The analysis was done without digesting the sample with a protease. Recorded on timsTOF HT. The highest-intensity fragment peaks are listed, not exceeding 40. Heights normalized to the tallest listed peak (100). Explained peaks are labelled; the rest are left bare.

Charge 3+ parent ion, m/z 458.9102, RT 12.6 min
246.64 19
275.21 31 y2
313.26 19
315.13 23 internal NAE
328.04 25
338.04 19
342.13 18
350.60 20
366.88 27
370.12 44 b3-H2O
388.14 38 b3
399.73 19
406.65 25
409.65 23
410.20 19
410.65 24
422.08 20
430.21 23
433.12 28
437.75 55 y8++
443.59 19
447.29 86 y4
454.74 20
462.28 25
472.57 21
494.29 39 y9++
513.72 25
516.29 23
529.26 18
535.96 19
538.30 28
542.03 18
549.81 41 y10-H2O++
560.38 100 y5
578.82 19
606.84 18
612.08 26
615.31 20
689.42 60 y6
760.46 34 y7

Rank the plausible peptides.
EEEINAELTAKK (confidence 0.99)

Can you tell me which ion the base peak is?
Peak at m/z 560.38, assigned y5: the last 5 residues (LTAKK), charge 1+.

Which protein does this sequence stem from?
Myosin-2 (Myh2, G3UW82), residues 936 to 947; number of other genes with the same peptide: 4.